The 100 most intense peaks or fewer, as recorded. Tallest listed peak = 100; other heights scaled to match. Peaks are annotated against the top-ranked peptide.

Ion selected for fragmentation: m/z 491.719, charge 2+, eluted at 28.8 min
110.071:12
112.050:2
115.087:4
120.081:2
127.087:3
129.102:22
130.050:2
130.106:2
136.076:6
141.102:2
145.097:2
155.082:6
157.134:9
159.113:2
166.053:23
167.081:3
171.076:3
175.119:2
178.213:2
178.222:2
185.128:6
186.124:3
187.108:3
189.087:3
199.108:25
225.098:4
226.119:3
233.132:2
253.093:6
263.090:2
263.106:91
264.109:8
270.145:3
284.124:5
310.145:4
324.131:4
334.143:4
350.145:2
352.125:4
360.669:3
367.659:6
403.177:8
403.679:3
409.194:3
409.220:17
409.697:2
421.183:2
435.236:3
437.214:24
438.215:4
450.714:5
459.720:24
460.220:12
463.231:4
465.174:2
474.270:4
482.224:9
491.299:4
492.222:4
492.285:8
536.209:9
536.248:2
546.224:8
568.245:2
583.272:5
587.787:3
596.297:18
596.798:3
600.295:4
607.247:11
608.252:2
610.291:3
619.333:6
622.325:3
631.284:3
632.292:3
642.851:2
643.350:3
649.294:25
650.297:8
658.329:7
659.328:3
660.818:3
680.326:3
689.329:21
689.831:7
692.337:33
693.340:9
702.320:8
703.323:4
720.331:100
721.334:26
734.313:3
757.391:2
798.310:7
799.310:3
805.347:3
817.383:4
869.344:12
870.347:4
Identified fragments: 110.071 (Imm-H) | 157.134 (a2) | 166.053 (y1) | 185.128 (b2) | 199.108 (y2-CH4SO) | 225.098 (DH-CO internal) | 253.093 (DH internal) | 263.106 (y2) | 264.109 (y2 isotope) | 270.145 (y3-CH4SO) | 284.124 (PDA internal) | 324.131 (ADH internal) | 334.143 (y3) | 350.145 (DHP internal) | 360.669 (b7++) | 409.194 (b8++) | 409.220 (a4) | 409.697 (b8++ isotope) | 421.183 (ADHP internal) | 437.214 (b4) | 438.215 (b4 isotope) | 459.720 (precursor-CH4SO++) | 460.220 (precursor-CH4SO++ isotope) | 465.174 (DHPD internal) | 482.224 (y5-CH4SO) | 546.224 (y5) | 631.284 (b6-H2O) | 649.294 (b6) | 650.297 (b6 isotope) | 692.337 (a7) | 693.340 (a7 isotope) | 702.320 (b7-H2O) | 703.323 (b7-H2O isotope) | 720.331 (b7) | 721.334 (b7 isotope) | 734.313 (y7-CH4SO) | 798.310 (y7) | 799.310 (y7 isotope) | 805.347 (y8-CH4SO) | 817.383 (b8) | 869.344 (y8) | 870.347 (y8 isotope)
Best candidate: LADHPDAPM(+15.99)
Estimated confidence: 99%
Alternatives: nothing close
Modified residues: oxidation on M9 | Chemical formula: C41H63N11O15S | Monoisotopic mass: 981.4226 Da | Intensity explained: 68% | Precursor neutral mass: 981.423 Da

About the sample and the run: The biological source of the sample is Homo sapiens. Recorded for this sample: extract: HLA-I bound peptides (immunoprecipitation). Peptides analyzed as is, no protease digest. Instrument used: Orbitrap Fusion Lumos. Fragmentation used: HCD.